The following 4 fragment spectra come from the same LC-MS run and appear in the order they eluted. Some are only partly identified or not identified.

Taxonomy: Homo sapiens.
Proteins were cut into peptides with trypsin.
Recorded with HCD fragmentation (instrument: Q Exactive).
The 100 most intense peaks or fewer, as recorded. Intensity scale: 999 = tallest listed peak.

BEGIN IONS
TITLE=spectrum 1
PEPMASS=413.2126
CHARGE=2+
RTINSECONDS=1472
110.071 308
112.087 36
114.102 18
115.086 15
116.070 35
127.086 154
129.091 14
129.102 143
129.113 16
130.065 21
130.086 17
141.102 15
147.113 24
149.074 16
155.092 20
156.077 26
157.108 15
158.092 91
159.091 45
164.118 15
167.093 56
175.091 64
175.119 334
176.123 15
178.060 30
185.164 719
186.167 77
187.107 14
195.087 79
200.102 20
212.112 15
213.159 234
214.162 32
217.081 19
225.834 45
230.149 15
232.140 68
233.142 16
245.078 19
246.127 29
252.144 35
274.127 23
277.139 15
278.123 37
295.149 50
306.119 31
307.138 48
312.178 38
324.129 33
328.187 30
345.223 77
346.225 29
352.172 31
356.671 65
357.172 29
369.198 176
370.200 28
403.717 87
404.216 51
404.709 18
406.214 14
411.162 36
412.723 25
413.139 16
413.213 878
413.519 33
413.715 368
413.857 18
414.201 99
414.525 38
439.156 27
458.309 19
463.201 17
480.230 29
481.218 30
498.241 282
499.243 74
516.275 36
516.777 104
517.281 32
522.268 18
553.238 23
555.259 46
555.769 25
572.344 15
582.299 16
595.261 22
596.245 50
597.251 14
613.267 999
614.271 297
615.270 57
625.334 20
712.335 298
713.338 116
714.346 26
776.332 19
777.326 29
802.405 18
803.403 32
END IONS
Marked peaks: 175.119 -> y1, 312.178 -> y2, 369.198 -> y3, 498.241 -> y4, 613.267 -> y5, 307.138 -> y5^2+, 712.335 -> y6, 356.671 -> y6^2+, 213.159 -> b2, 328.187 -> b3, 157.108 -> y1-H2O, 158.092 -> y1-NH3, 295.149 -> y2-NH3, 352.172 -> y3-NH3, 480.230 -> y4-H2O, 481.218 -> y4-NH3, 595.261 -> y5-H2O, 596.245 -> y5-NH3, 185.164 -> a2, 413.213 -> parent^2+, 167.093 -> internal GH-CO, 195.087 -> internal GH, 217.081 -> internal DE-CO, 245.078 -> internal DE, 306.119 -> internal EGH-H2O, 324.129 -> internal EGH, 439.156 -> internal DEGH, 110.071 -> Imm-H, 112.087 -> Imm-R-NH3, 129.113 -> Imm-R, 176.123 -> y1 13C, 186.167 -> a2 13C, 214.162 -> b2 13C, 357.172 -> y6^2+ 13C, 370.200 -> y3 13C, 413.715 -> parent^2+ 13C, 499.243 -> y4 13C, 597.251 -> y5-NH3 13C, 614.271 -> y5 13C, 615.270 -> y5 13C2, 713.338 -> y6 13C, 714.346 -> y6 13C2
Best match: IVDEGHR, firm, 99%
PTMs: none; Monoisotopic mass: 824.4141 Da; Precursor error: -4.1 ppm; Specificity: one end was not made by the enzyme

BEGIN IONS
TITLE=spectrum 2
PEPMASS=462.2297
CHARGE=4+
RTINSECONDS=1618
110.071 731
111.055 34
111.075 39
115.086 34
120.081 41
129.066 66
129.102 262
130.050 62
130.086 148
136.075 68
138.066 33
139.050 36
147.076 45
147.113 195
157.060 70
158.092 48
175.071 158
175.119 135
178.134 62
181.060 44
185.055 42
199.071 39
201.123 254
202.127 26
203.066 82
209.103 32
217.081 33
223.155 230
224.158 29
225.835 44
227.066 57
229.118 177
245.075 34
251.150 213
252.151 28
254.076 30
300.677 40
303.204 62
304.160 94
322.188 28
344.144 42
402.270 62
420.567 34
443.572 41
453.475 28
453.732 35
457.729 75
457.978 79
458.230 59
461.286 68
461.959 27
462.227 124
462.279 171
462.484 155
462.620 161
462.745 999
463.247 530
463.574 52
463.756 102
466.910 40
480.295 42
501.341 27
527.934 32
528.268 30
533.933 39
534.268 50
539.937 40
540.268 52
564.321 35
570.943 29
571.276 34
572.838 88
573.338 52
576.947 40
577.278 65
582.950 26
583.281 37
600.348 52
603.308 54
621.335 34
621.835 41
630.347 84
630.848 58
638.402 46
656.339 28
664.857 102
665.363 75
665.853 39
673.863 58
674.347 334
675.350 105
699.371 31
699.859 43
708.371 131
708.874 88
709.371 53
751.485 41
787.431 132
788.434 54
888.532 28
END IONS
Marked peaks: 147.113 -> y1, 303.204 -> y3, 402.270 -> y4, 501.341 -> y5, 638.402 -> y6, 751.485 -> y7, 888.532 -> y8, 480.295 -> y9^2+, 572.838 -> y11^2+, 621.335 -> y12^2+, 664.857 -> y13^2+, 443.572 -> y13^3+, 708.371 -> y14^2+, 539.937 -> y16^3+, 582.950 -> y17^3+, 229.118 -> b2, 344.144 -> b3, 129.102 -> y1-H2O, 130.086 -> y1-NH3, 564.321 -> y11-NH3^2+, 656.339 -> y13-NH3^2+, 699.371 -> y14-H2O^2+, 699.859 -> y14-NH3^2+, 201.123 -> a2, 457.729 -> parent-H2O^4+, 457.978 -> parent-NH3^4+, 147.076 -> internal SS-CO, 157.060 -> internal SN[Ammonia-loss]-CO, 175.071 -> internal SS, 185.055 -> internal SN[Ammonia-loss], 203.066 -> internal DS, 209.103 -> internal AH, 217.081 -> internal ED-CO, 223.155 -> internal HI-CO, 227.066 -> internal ED-H2O, 245.075 -> internal ED, 251.150 -> internal HI, 322.188 -> internal AHI, 110.071 -> Imm-H, 111.075 -> Imm-H 13C, 202.127 -> a2 13C, 224.158 -> internal HI-CO 13C, 252.151 -> internal HI 13C, 458.230 -> parent-NH3^4+ 13C, 540.268 -> y16^3+ 13C, 573.338 -> y11^2+ 13C, 583.281 -> y17^3+ 13C, 621.835 -> y12^2+ 13C, 665.363 -> y13^2+ 13C, 708.874 -> y14^2+ 13C, 709.371 -> y14^2+ 13C2
Best match: VEDSSSN[Ammonia-loss]GQAHIHVVGVK, tentative, 40%; else VEDSSSNGQ[Ammonia-loss]AHIHVVGVK, speculative, 35%; else anything else, speculative, 25%
The doubt is over which residue is modified.

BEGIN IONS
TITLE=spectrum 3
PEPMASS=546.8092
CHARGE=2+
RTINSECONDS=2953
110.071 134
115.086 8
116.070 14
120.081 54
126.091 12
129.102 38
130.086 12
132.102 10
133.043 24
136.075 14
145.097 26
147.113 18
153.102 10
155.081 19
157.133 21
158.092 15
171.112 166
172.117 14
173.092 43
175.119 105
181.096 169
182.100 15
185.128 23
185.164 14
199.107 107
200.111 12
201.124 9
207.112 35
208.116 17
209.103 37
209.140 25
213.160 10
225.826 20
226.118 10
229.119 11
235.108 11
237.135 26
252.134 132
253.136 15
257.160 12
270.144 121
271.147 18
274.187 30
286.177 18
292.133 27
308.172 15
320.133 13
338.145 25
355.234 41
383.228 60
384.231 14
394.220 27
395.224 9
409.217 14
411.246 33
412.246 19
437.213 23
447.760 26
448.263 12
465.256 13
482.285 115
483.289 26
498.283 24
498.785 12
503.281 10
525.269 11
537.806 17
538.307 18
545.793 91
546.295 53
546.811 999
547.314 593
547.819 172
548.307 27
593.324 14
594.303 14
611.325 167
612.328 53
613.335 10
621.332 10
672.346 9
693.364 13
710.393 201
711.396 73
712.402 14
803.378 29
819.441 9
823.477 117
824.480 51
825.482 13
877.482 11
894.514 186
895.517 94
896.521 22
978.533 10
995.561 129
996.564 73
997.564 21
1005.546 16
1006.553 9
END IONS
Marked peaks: 175.119 -> y1, 274.187 -> y2, 411.246 -> y3, 482.285 -> y4, 611.325 -> y5, 710.393 -> y6, 823.477 -> y7, 894.514 -> y8, 447.760 -> y8^2+, 995.561 -> y9, 498.283 -> y9^2+, 199.107 -> b2, 270.144 -> b3, 383.228 -> b4, 819.441 -> b8, 158.092 -> y1-NH3, 257.160 -> y2-NH3, 394.220 -> y3-NH3, 465.256 -> y4-NH3, 594.303 -> y5-NH3, 693.364 -> y6-NH3, 877.482 -> y8-NH3, 978.533 -> y9-NH3, 181.096 -> b2-H2O, 252.134 -> b3-H2O, 593.324 -> b6-H2O, 171.112 -> a2, 355.234 -> a4, 537.806 -> parent-H2O^2+, 546.811 -> parent^2+, 145.097 -> internal TA-CO, 155.081 -> internal TA-H2O, 157.133 -> internal AL-CO, 173.092 -> internal TA, 185.128 -> internal AL, 185.164 -> internal LV-CO, 201.124 -> internal VE-CO, 209.103 -> internal AH, 209.140 -> internal HV-CO, 213.160 -> internal LV, 229.119 -> internal VE, 237.135 -> internal HV, 286.177 -> internal TAL, 308.172 -> internal AHV, 320.133 -> internal EAH-H2O, 338.145 -> internal EAH, 437.213 -> internal VEAH, 110.071 -> Imm-H, 172.117 -> a2 13C, 182.100 -> b2-H2O 13C, 200.111 -> b2 13C, 253.136 -> b3-H2O 13C, 271.147 -> b3 13C, 384.231 -> b4 13C, 395.224 -> y3-NH3 13C, 412.246 -> y3 13C, 448.263 -> y8^2+ 13C, 483.289 -> y4 13C, 498.785 -> y9^2+ 13C, 538.307 -> parent-H2O^2+ 13C, 547.314 -> parent^2+ 13C, 547.819 -> parent^2+ 13C2, 612.328 -> y5 13C, 613.335 -> y5 13C2, 711.396 -> y6 13C, 712.402 -> y6 13C2, 824.480 -> y7 13C, 825.482 -> y7 13C2, 895.517 -> y8 13C, 896.521 -> y8 13C2, 996.564 -> y9 13C, 997.564 -> y9 13C2
Best match: PTALVEAHVR, firm, 99%
PTMs: none; Monoisotopic mass: 1091.6087 Da; Precursor error: -4.5 ppm; Specificity: one end was not made by the enzyme

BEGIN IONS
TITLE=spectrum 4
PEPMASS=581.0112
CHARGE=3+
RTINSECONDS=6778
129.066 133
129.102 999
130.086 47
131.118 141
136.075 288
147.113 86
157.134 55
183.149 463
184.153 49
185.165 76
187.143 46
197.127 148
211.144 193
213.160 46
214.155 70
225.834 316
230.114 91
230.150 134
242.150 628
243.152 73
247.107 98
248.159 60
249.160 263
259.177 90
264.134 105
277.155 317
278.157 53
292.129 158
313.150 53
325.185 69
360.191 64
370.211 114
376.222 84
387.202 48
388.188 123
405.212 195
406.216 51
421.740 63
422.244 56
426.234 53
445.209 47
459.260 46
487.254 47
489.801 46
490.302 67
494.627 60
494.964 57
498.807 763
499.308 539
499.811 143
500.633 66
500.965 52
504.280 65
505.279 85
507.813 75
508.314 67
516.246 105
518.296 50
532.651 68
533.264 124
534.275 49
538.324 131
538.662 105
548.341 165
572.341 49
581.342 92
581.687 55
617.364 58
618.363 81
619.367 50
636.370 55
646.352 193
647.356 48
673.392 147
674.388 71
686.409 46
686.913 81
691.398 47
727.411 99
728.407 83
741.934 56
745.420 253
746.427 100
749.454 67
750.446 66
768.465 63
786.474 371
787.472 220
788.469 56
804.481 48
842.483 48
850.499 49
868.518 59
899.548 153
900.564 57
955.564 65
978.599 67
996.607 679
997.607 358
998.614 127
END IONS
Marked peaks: 147.113 -> y1, 248.159 -> y2, 572.341 -> y5, 673.392 -> y6, 786.474 -> y7, 899.548 -> y8, 996.607 -> y9, 498.807 -> y9^2+, 548.341 -> y10^2+, 686.409 -> y12^2+, 750.446 -> y13^2+, 500.633 -> y13^3+, 538.324 -> y14^3+, 129.066 -> b2, 242.150 -> b3, 370.211 -> b4, 533.264 -> b5, 646.352 -> b6, 745.420 -> b7, 842.483 -> b8, 955.564 -> b9, 129.102 -> y1-H2O, 130.086 -> y1-NH3, 230.150 -> y2-H2O, 768.465 -> y7-H2O, 978.599 -> y9-H2O, 489.801 -> y9-H2O^2+, 490.302 -> y9-NH3^2+, 741.934 -> y13-NH3^2+, 516.246 -> b5-NH3, 727.411 -> b7-H2O, 214.155 -> a3, 505.279 -> a5, 618.363 -> a6, 183.149 -> internal PI-CO, 185.165 -> internal LV-CO, 197.127 -> internal VP, 211.144 -> internal PI, 213.160 -> internal LV, 230.114 -> internal TQ, 249.160 -> internal YL-CO, 264.134 -> internal QY-CO, 277.155 -> internal YL, 292.129 -> internal QY, 313.150 -> internal TQT[Dehydrated], 325.185 -> internal QT[Dehydrated]L, 376.222 -> internal YLV, 405.212 -> internal LQY, 426.234 -> internal LTQT[Dehydrated], 504.280 -> internal QYLV, 518.296 -> internal LQYL, 636.370 -> internal PILTQT[Dehydrated], 136.075 -> Imm-Y, 184.153 -> internal PI-CO 13C, 243.152 -> b3 13C, 278.157 -> internal YL 13C, 406.216 -> internal LQY 13C, 499.308 -> y9^2+ 13C, 499.811 -> y9^2+ 13C2, 500.965 -> y13^3+ 13C, 538.662 -> y14^3+ 13C, 619.367 -> a6 13C, 647.356 -> b6 13C, 746.427 -> b7 13C, 787.472 -> y7 13C, 788.469 -> y7 13C2, 997.607 -> y9 13C, 998.614 -> y9 13C2
Best match: GALQYLVPILTQT[Dehydrated]LTK, tentative, 55%; else GALQYLVPILT[Dehydrated]QTLTK, speculative, 25%; else GALQYLVPILTQTLT[Dehydrated]K, speculative, 10%; else anything else, speculative, 10%
The doubt is over which residue is modified.